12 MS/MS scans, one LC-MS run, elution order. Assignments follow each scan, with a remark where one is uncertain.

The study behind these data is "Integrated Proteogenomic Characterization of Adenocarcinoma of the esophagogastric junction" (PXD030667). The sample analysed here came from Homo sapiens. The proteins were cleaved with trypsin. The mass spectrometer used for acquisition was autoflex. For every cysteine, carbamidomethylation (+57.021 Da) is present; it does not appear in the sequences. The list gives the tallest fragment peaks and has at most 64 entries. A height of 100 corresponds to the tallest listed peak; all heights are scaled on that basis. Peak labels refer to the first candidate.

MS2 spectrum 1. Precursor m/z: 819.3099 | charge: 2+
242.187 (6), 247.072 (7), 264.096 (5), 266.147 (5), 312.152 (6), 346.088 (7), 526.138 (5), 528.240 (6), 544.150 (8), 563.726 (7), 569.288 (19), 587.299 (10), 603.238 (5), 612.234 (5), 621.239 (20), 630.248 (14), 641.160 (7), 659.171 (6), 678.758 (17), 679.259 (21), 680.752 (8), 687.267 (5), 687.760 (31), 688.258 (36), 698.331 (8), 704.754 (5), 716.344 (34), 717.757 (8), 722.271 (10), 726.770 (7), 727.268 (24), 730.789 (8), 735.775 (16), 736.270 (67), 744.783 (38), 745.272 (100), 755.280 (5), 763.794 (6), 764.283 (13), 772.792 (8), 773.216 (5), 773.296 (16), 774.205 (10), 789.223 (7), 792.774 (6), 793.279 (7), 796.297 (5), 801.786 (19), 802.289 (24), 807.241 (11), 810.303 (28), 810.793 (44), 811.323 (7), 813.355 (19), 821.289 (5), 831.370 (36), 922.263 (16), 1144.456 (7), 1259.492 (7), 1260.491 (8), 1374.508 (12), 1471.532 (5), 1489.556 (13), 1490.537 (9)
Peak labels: y7 807.241; y8 +D 922.263; b5 587.299; b6 +E 716.344; b7 +D 831.370; b10 +ES(-h2o)D 1144.456; b11 +D 1259.492; b11++ 630.248; b12 +D 1374.508; b12++ 687.760; b13++ +N 744.783; y2-NH3 247.072; y7-H2O 789.223; y13-H2O 1490.537; b3-H2O 312.152; b5-H2O 569.288; b6-H2O 698.331; b7-H2O 813.355; b10-H2O++ 563.726; b11-H2O++ 621.239; b12-H2O++ 678.758; b12-NH3++ 679.259; b13-NH3 1471.532; b13-H2O++ 735.775; b13-NH3++ 736.270; p-H2O++ 810.303; p-NH3++ 810.793; int. LK 242.187; int. DDD 346.088; b12++ iso1 688.258; b11 iso1 1260.491
Assignment: ESLKEEDES(-h2o)DDDNM - tentative, 60%; else ESLKEEDESD(-h2o)DDNM - doubtful, 15%; else ESLKEEDE(-h2o)SDDDNM - doubtful, 10%; else ESLKEEDESDD(-h2o)DNM - doubtful, 5%
Observed mass: 1636.605 Da

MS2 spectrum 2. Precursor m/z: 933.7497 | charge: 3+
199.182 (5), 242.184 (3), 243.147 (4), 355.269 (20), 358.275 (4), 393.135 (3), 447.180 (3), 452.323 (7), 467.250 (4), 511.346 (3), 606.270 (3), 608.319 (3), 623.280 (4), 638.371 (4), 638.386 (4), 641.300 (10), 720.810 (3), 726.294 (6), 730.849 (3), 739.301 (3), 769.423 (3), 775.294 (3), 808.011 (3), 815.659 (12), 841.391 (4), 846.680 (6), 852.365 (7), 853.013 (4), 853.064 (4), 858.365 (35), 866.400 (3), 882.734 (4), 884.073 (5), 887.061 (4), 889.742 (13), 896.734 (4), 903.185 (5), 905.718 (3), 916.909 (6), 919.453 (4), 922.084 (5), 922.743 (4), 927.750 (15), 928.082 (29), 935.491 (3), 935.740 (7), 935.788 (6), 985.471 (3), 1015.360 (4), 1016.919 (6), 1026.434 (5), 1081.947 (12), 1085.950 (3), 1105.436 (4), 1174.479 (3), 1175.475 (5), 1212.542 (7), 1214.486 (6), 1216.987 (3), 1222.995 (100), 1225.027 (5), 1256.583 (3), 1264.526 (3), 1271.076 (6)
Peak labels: no assignments
Assignment: unassigned
Observed mass: 2798.227 Da

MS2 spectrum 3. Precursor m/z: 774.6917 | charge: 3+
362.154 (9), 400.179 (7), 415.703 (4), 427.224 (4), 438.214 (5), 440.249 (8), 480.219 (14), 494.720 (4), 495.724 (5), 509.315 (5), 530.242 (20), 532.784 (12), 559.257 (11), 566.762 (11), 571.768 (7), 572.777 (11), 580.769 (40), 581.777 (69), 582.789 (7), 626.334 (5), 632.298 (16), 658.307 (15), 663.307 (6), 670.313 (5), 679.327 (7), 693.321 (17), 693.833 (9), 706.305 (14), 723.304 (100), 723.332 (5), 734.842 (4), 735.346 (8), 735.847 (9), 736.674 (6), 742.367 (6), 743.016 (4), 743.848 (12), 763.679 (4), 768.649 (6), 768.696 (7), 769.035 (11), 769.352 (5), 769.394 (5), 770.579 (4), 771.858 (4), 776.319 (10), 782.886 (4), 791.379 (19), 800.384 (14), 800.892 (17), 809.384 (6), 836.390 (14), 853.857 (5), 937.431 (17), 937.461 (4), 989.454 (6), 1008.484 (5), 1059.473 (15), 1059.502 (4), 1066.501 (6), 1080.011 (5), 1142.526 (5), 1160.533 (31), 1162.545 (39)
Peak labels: y6 723.304; y6++ 362.154; y7 +L 836.390; y8 +T 937.431; y9 +A 1008.484; y11 +PG 1162.545; y11++ 581.777; y12++ +T 632.298; b4 480.219; b6 +PE 706.305; b10++ 494.720; b11 +A 1059.473; b11++ 530.242; b12 +T 1160.533; b12++ 580.769; b15++ +PGA 693.321; b16++ +T 743.848; b17++ +L 800.384; y4-H3PO4 400.179; y11-H3PO4++ 532.784; y11-H2O++ 572.777; y20-H3PO4++ 937.461; b5-H2O 559.257; b12-H2O 1142.526; b12-H2O++ 571.768; b16-H2O++ 734.842; b16-NH3++ 735.346; b17-H2O++ 791.379; p-H2O+++ 768.696; int. PGATL 440.249; b16-NH3++ iso1 735.847; p-H2O+++ iso1 769.035; b17++ iso1 800.892
Assignment: VNHEPEPAGGATPGATLPKS(ph)PSQ - fairly confident, 85%; else VNHEPEPAGGATPGATLPKSPS(ph)Q - doubtful, 15%
Monoisotopic mass: 2321.0689 Da
Observed mass: 2321.053 Da

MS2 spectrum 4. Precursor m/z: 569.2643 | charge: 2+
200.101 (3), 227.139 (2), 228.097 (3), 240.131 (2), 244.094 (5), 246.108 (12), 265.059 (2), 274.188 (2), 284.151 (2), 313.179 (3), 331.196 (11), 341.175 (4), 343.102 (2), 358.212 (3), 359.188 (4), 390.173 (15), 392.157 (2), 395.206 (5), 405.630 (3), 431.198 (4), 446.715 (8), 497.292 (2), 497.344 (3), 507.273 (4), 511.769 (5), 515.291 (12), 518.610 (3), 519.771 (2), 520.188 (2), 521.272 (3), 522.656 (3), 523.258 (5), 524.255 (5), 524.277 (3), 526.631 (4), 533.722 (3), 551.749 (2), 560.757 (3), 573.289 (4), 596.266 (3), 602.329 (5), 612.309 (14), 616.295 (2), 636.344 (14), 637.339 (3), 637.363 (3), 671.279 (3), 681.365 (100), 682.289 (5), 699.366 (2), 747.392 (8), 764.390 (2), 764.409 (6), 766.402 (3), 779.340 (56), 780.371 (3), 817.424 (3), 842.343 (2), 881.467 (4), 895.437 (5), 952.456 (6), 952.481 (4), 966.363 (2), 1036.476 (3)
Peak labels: y2 +VR 274.188; y5 +PSG 515.291; y6 +S(ph) 682.289; y7 +P 779.340; y7++ 390.173; y8++ +L 446.715; y10 +GS 1036.476; b3 +TGS 246.108; b4 +L 359.188; y7-H3PO4 681.365; b3-H2O 228.097; a4 331.196; p-NH3++ 560.757; int. PS(ph) 265.059
Assignment: TGSLPS(ph)PSGVR - confident, 98%
Monoisotopic mass: 1136.5227 Da
Observed mass: 1136.514 Da

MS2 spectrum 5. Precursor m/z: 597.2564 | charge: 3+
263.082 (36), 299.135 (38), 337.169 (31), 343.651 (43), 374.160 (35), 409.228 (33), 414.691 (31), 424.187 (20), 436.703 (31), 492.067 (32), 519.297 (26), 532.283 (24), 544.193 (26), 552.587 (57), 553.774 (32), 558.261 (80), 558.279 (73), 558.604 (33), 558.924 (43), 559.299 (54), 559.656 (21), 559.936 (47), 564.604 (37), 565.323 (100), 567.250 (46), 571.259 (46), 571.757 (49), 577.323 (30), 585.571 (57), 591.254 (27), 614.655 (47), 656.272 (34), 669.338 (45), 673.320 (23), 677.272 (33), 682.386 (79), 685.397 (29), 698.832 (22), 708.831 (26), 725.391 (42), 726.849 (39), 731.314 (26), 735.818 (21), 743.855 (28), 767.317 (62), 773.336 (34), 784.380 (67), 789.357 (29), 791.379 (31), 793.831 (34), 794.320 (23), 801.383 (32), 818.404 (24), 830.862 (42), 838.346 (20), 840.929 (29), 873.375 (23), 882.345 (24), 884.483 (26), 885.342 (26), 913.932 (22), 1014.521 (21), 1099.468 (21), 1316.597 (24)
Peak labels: y6 656.272; y14++ 830.862; b4 567.250; b12++ 735.818; y7-H3PO4 673.320; y7-H3PO4++ 337.169; y8-H3PO4 801.383; y8-NH3 882.345; b5-H2O++ 343.651; b6-H2O 773.336; b7-NH3 873.375; b7-H2O++ 436.703; p-NH3+++ 591.254
Assignment: QQFYHSVQDLS(ph)GGSR as its M+1 isotope - tentative, 40%; else QQFYHSVQDLSGGS(ph)R as its M+1 isotope - doubtful, 10%
Observed mass: 1788.747 Da (M+1 peak)

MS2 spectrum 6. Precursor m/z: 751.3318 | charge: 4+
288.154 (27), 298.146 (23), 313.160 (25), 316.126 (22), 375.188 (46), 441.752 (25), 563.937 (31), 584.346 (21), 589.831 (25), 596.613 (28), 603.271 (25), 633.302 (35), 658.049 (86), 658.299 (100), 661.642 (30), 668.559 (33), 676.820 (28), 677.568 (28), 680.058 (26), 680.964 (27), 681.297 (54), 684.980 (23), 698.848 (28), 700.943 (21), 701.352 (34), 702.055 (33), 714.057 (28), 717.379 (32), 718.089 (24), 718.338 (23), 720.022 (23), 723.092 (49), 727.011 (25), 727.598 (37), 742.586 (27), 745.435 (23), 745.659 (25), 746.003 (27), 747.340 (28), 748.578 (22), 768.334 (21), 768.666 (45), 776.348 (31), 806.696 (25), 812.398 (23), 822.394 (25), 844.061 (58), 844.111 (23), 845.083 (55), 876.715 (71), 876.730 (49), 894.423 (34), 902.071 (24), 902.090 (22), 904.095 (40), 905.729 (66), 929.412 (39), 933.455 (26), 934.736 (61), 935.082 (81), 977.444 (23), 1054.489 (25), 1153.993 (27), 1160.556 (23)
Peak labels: no assignments
Assignment: no reliable match
Observed mass: 3001.298 Da

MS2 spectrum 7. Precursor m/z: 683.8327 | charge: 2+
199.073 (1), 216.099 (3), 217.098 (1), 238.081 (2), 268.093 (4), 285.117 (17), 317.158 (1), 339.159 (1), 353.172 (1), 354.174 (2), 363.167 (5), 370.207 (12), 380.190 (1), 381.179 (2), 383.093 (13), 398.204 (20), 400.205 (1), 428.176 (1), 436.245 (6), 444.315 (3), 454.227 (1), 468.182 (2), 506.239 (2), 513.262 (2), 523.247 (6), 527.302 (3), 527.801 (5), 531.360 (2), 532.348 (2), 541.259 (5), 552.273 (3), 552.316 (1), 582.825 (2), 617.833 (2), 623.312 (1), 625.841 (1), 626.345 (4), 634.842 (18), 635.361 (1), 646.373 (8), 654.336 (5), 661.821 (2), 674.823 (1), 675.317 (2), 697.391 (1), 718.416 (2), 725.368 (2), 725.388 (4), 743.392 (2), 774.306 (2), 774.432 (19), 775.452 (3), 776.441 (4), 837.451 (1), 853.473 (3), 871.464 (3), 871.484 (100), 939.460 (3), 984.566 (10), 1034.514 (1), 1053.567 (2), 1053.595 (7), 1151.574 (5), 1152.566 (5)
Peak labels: y4 444.315; y6 +DS 646.373; y8 +GA 774.432; y9 +P 871.484; y9++ 436.245; y10 +L 984.566; y11 +S(ph) 1151.574; b2 +SQ 216.099; b3 +S(ph) 383.093; y9-H2O 853.473; y11-H3PO4 1053.595; y11-H3PO4++ 527.302; b2-NH3 199.073; b3-H3PO4 285.117; b4-H3PO4 398.204; b6-H3PO4 552.273; b7-H3PO4 623.312; p-H3PO4++ 634.842; p-H2O++ 674.823; p-NH3++ 675.317; int. PGADS 428.176; int. PGADSL 541.259
Assignment: SQS(ph)LPGADSLLAK - confident, 98%
Monoisotopic mass: 1365.6541 Da
Observed mass: 1365.651 Da

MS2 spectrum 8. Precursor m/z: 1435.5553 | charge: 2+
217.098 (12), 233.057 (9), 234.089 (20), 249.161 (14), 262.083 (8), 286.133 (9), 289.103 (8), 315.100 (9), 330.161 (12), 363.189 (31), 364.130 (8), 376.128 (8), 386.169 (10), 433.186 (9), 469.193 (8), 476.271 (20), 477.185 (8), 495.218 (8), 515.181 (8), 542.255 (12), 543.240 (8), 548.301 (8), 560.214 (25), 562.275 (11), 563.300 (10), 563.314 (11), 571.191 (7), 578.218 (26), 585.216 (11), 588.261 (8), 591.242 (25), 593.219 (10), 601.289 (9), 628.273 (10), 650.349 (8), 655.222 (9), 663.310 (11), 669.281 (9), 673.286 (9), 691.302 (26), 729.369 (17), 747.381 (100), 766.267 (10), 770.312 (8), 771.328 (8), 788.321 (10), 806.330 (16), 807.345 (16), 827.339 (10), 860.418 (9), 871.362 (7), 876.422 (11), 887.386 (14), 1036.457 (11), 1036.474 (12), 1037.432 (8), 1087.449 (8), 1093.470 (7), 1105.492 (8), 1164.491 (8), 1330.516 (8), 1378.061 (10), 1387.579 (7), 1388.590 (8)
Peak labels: y3 +DTK 363.189; y4 +L 476.271; y5 +S 563.300; y7 +PS 747.381; y8 +E 876.422; y9 +C 1036.457; b3 +SQC 376.128; b4 +T 477.185; b5 +T 578.218; b6 +L 691.302; b7 +D 806.330; y7-H2O 729.369; b5-H2O 560.214; b6-H2O 673.286; b7-H2O 788.321; b8-H2O 887.386; a6 663.310; int. CT-CO 234.089; int. CT 262.083
Assignment: SQCTTLDVEESS(ph)WDDCEPSSLDTK as its M+1 isotope - tentative, 45%; else SQCTTLDVEES(ph)SWDDCEPSSLDTK as its M+1 isotope - tentative, 45%
Observed mass: 2869.096 Da (M+1 peak)

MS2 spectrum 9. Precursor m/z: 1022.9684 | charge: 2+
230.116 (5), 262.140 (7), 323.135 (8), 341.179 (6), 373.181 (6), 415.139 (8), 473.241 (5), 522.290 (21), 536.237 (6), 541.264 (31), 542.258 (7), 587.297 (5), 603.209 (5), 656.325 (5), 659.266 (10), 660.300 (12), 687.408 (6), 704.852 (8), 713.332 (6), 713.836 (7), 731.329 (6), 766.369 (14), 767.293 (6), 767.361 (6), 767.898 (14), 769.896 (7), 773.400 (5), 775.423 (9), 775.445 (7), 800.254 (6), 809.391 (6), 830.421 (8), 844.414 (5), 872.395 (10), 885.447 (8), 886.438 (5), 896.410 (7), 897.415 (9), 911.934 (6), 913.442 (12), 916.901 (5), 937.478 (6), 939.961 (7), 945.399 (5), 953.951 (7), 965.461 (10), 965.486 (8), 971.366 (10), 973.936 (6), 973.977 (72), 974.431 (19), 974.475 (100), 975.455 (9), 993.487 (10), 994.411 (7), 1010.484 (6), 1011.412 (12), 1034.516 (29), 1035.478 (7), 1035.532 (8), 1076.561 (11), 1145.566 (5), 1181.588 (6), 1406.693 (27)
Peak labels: y2 +DK 262.140; y4 +FI 522.290; y7 +SAE 809.391; y9 +GA 937.478; y10 +P 1034.516; y11 +F 1181.588; y13 +PQ 1406.693; y14++ +K 767.898; b8 1011.412; b5-H3PO4 541.264; b7-H3PO4 766.369; b8-H3PO4 913.442; b9-H3PO4 1010.484; b14-H3PO4++ 713.332; p-H3PO4++ 973.977; int. DKP 341.179; b14-H3PO4++ iso1 713.836; p-H3PO4++ iso1 974.475
Assignment: S(ph)LDDKPQFPGASAEFIDK - fairly confident, 90%
Monoisotopic mass: 2043.9191 Da
Observed mass: 2043.922 Da

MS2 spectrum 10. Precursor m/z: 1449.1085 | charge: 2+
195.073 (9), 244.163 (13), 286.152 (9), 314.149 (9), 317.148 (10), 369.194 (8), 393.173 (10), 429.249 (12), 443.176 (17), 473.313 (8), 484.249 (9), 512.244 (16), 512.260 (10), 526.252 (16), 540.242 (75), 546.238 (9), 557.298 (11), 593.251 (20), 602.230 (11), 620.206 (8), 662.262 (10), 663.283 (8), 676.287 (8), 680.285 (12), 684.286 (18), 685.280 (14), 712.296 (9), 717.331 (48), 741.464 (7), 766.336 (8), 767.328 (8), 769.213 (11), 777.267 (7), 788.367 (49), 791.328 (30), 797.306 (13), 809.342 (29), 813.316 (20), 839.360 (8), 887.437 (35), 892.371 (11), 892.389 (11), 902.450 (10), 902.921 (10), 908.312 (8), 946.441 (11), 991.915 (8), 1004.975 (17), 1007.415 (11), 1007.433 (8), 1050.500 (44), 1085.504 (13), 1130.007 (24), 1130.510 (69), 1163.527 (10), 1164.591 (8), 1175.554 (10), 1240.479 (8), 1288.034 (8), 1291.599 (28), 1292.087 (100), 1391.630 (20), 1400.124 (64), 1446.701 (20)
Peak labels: y2 +PK 244.163; y4 +GQ 429.249; y5 +Q 557.298; y6 +C 717.331; y7 +A 788.367; y8 +V 887.437; y9 +Y 1050.500; y13 1446.701; y21++ 1130.007; y24++ +PPE 1291.599; b3-H3PO4 314.149; b5-H3PO4 540.242; b5-H2O 620.206; b8-H3PO4 809.342; b10-H3PO4 1007.433; int. PTDE 443.176; int. PPEPGD 593.251; y21++ iso1 1130.510
Assignment: FS(ph)PPEPGDTPTDEPDALYVACQGQPK as its M+1 isotope - fairly confident, 95%
Monoisotopic mass: 2895.2310 Da
Observed mass: 2896.202 Da (M+1 peak)

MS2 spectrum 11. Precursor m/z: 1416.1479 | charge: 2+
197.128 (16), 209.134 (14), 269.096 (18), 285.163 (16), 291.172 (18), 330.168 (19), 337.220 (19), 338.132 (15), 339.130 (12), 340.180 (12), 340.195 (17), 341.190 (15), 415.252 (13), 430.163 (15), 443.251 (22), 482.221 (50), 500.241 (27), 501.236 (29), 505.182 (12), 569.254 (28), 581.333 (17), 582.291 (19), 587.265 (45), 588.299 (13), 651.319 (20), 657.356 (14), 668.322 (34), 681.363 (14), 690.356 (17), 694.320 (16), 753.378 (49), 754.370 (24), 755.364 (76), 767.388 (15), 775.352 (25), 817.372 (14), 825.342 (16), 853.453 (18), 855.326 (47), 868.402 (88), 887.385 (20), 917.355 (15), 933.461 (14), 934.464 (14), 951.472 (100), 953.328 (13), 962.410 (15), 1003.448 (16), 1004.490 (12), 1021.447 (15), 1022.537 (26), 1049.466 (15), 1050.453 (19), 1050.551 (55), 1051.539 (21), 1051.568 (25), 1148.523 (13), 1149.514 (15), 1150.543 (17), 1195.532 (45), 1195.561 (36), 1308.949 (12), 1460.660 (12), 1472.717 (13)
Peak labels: y5 581.333; y7 +GD 753.378; y8 +N(deam) 868.402; y11 +PTE 1195.561; b5 500.241; b6 +S 587.265; b10 1049.466; b11 +V 1148.523; b5-H2O 482.221; b6-H2O 569.254; b7-H2O 668.322; b8-H3PO4 755.364; b10-H3PO4 951.472; b11-H3PO4 1050.551; int. PV 197.128
Assignment: SPVSESVS(ph)PVVPDYLPTEN(deam)GDFLSSK - leaning, 70%
Observed mass: 2830.281 Da

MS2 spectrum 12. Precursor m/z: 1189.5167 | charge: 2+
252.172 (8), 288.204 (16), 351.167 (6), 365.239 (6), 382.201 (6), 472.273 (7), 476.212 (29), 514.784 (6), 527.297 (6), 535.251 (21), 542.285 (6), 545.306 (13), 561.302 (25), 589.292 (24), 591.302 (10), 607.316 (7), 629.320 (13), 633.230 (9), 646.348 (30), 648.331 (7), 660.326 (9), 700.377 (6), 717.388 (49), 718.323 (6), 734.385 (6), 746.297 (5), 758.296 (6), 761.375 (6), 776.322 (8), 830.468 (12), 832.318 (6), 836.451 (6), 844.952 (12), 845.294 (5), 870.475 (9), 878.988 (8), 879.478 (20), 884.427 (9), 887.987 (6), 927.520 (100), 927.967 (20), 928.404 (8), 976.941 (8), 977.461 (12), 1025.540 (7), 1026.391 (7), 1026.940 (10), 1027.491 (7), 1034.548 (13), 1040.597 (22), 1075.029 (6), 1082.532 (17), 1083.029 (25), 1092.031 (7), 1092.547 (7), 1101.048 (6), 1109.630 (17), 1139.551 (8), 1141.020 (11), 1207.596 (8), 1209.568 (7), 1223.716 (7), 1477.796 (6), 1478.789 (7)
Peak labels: y2 +LR 288.204; y4 +QE 545.306; y5 +T 646.348; y6 +A 717.388; y7 +I 830.468; y8 +P 927.520; y9 +L 1040.597; y10 +S(ph) 1207.596; b7 776.322; y4-H2O 527.297; y5-NH3 629.320; y10-H3PO4 1109.630; y17-H3PO4++ 976.941; y18-H3PO4++ 1027.491; b6-H3PO4 607.316; b7-H2O 758.296
Assignment: EPTPS(ph)IAS(ph)DIS(ph)LPIATQELR - tentative, 50%; else EPT(ph)PSIAS(ph)DIS(ph)LPIATQELR - tentative, 40%
Observed mass: 2377.019 Da